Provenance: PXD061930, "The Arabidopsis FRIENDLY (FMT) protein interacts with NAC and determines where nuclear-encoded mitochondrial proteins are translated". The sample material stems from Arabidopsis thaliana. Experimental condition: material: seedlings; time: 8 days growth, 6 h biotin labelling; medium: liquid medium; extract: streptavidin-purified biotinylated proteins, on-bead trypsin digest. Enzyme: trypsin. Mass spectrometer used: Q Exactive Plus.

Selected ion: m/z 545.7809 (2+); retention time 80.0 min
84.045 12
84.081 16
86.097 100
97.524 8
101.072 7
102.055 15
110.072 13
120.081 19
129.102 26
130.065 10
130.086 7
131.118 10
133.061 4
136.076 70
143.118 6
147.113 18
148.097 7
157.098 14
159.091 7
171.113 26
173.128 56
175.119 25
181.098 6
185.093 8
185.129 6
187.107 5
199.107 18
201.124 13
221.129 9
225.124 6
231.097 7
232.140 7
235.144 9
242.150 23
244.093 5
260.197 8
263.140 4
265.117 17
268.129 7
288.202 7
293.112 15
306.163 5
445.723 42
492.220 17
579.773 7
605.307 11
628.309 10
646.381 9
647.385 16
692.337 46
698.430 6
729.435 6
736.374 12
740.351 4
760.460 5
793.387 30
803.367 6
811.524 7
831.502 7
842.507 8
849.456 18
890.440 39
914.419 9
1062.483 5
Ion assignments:
- 84.05: immonium E-H2O
- 86.10: immonium L/I
- 102.06: immonium E
- 173.13: a2
- 175.12: y1
- 201.12: b2
- 306.16: y2
- 445.72: y8 2+
- 492.22: y4
- 605.31: y5
- 692.34: y6
- 793.39: y7
- 890.44: y8
Match: SLPTSIGEMR, 0.99
Chemical formula: C45H79N13O16S
Monoisotopic mass: 1089.5488 Da
Precursor mass error: -1.5 ppm
Matched intensity: 42%
Bonds covered: 7 of 9
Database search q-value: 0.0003
Neutral mass: 1089.547 Da
Order not fixed by the main ion series: S1-L2, G7-E8